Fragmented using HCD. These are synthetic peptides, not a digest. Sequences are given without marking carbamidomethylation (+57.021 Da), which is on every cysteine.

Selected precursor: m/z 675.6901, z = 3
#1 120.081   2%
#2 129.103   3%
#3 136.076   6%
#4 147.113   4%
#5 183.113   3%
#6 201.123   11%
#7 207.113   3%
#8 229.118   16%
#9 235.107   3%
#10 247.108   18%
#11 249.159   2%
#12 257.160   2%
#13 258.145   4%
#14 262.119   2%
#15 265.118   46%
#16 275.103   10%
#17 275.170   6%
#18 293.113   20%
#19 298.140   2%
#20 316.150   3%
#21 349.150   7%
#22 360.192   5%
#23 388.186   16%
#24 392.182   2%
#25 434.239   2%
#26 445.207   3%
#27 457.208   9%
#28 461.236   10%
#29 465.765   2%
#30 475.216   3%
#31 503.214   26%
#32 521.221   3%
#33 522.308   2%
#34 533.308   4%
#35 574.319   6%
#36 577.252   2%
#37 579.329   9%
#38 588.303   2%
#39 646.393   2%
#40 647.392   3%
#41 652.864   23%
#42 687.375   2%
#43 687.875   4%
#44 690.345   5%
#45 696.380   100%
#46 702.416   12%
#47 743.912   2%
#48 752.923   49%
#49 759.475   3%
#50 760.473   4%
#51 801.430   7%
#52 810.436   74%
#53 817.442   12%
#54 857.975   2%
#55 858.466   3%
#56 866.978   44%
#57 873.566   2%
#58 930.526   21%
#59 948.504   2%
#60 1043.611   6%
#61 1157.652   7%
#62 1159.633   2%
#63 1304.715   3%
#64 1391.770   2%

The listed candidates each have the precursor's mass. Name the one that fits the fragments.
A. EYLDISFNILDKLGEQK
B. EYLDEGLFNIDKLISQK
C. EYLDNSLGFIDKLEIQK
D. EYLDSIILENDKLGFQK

EYLDISFNILDKLGEQK, candidate A. Matched ions (b and y): 21 for A, 8 for B, 8 for C and 10 for D.

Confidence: 99%
Peak annotations: 120.081 imm. F, 129.103 y1-H2O+, 136.076 imm. Y, 147.113 y1+, 183.113 internal IS-H2O, 201.123 internal IS, 207.113 internal SF-CO, 229.118 internal LD, 235.107 internal SF, 257.160 y2-H2O+, 258.145 y2-NH3+, 262.119 internal FN, 265.118 a2+, 275.103 b2-H2O+, 275.170 y2+, 293.113 b2+, 298.140 internal DIS-H2O, 316.150 internal DIS, 349.150 internal SFN, 388.186 b3-H2O+, 392.182 internal YLD, 461.236 y4+, 465.765 y8++, 503.214 b4-H2O+, 521.221 b4+, 522.308 y9++, 574.319 y5+, 579.329 y10++, 652.864 y11++, 687.375 y12-H2O++, 696.380 y12++, 702.416 y6+, 743.912 y13-H2O++, 752.923 y13++, 801.430 y14-H2O++, 810.436 y14++, 817.442 y7+, 857.975 y15-H2O++, 858.466 y15-NH3++, 866.978 y15++, 930.526 y8+, 948.504 y16++, 1043.611 y9+, 1157.652 y10+, 1304.715 y11+